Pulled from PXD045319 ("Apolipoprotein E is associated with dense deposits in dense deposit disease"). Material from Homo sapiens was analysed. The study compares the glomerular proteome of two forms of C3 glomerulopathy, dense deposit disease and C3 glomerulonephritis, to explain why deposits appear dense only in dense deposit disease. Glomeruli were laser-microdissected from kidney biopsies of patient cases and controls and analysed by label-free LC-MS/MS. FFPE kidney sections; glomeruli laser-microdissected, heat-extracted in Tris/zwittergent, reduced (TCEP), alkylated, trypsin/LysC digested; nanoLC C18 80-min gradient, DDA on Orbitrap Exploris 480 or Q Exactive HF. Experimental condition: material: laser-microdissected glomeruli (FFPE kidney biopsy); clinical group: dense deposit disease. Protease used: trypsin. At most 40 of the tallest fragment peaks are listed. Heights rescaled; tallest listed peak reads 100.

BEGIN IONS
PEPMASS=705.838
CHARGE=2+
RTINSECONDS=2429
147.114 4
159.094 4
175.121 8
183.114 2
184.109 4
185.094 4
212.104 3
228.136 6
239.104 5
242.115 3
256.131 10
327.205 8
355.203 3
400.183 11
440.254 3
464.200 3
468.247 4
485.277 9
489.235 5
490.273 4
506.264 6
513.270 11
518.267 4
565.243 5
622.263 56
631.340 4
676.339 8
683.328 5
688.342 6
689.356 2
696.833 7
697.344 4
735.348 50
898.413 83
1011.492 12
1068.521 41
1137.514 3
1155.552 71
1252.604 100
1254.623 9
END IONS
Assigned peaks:
- y1 +R, 175.121
- y4 +TC(cam)E, 565.243
- y5 +G, 622.263
- y6 +L, 735.348
- y7 +Y, 898.413
- y8 +L, 1011.492
- y9 +G, 1068.521
- y10 +S, 1155.552
- y11 +P, 1252.604
- b2 +(cam)-TP, 256.131
- b4 +SG, 400.183
- b5 +L, 513.270
- b6 +Y, 676.339
- a2, 228.136
- a5, 485.277
- p-H2O++, 696.833
- PS internal, 185.094
- PSG internal, 242.115
- PSGLY internal, 518.267
Top candidate: (cam)-TPSGLYLGTC(cam)ER
Confidence: 0.85
Not ruled out: none of these (0.15)
Mods: carbamidomethylation on the N-terminus and carbamidomethylation on C10; Formula: C59H95N17O21S; Explained intensity: 85%; Cleavages seen: 9 of 11; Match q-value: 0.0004; Taxon: Homo sapiens; Precursor neutral mass: 1409.661 Da